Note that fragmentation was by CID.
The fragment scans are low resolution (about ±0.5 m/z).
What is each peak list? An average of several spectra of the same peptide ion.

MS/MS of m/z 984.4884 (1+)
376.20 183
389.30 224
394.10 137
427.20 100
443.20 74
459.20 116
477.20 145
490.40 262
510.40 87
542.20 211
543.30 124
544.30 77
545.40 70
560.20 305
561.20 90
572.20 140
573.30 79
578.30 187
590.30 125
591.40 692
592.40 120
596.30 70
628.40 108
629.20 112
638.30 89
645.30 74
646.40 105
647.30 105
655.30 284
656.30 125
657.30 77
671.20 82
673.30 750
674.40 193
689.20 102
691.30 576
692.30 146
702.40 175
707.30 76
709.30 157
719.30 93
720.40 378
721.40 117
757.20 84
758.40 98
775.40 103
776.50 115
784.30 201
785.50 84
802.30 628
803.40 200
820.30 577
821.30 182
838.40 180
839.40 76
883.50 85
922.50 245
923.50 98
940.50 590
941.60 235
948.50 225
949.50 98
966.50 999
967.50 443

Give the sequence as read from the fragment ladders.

Precursor at m/z 984.4884 and 1+, hence neutral mass 983.481 Da.

Here is the y series, read from the C-terminus and starting from water plus a proton (19.018):
y 389.30: +370.28 = a gap of unknown composition
y 490.40: +101.10 = T
y 591.40: +101.00 = T
y 720.40: +129.00 = E
y 883.50: +163.10 = Y
Last y -> MH+ (whole peptide): 100.99 = T

b-ion ladder, read starting at the N-terminus, from a single proton (1.007):
b 596.30: +595.29 = a gap of unknown composition
b 709.30: +113.00 = L/I
b 838.40: +129.10 = E
Last b ion to MH+ minus water: 128.08 = K/Q

The spectrum matches TYETTLEK, whose calculated mass is 983.481 Da. These steps cannot tell L from I or K from Q.

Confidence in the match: high, 99%
Peak assignments:
mz,ion
389.30,y3
477.20,b4-H2O
490.40,y4
578.30,b5-H2O
591.40,y5
592.40,y5 iso1
596.30,b5
691.30,b6-H2O
692.30,b6-H2O iso1
702.40,y6-H2O
709.30,b6
720.40,y6
721.40,y6 iso1
820.30,b7-H2O
821.30,b7-H2O iso1
838.40,b7
839.40,b7 iso1
883.50,y7
966.50,precursor-H2O